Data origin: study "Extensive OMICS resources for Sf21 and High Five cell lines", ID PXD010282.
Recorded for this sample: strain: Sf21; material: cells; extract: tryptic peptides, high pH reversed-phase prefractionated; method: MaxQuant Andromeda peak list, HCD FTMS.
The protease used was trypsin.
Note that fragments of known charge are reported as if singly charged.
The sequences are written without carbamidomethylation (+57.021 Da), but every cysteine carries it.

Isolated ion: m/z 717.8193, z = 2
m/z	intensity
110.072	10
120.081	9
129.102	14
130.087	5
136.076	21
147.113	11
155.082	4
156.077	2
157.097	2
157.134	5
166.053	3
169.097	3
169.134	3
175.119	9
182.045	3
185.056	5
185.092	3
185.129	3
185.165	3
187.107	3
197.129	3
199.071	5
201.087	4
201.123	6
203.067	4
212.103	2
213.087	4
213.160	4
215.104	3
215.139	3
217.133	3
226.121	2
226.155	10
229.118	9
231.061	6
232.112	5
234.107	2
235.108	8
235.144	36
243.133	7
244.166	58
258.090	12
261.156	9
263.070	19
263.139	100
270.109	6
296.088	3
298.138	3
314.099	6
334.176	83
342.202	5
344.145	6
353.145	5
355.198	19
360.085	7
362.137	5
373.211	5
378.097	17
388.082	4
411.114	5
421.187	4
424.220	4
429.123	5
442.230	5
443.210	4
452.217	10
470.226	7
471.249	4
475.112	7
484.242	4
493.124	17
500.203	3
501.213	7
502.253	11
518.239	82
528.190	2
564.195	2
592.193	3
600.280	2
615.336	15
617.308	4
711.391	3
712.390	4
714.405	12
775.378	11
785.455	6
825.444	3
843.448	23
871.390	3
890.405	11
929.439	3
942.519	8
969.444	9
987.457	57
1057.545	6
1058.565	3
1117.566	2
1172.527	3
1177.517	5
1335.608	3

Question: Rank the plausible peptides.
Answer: DDM[Oxidation]DVEVIEEPK - almost certain

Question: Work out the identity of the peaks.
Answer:
129.102	y1-H2O
130.087	y1-NH3
147.113	y1
203.067	a2
226.155	y2-H2O
231.061	b2
244.166	y2
314.099	b3-CH4SO
342.202	int(EVI)
344.145	int(DVE)
355.198	y3-H2O
360.085	b3-H2O
362.137	int(M[Oxidation]DV)
373.211	y3
378.097	b3
429.123	b4-CH4SO
471.249	int(EVIE)
475.112	b4-H2O
484.242	y4-H2O
493.124	b4
502.253	y4
528.190	b5-CH4SO
564.195	a5
592.193	b5
615.336	y5
714.405	y6
825.444	y7-H2O
843.448	y7
942.519	y8
1057.545	y9

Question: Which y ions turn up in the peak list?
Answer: y1, y2, y3, y4, y5, y6, y7, y8 and y9.

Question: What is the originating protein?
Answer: Activating transcription factor 7-interacting protein 1 (LOC118272496, A0A9R0D8Z8, Spodoptera frugiperda), residues 310 to 321 (not unique: other genes encoding it, 2).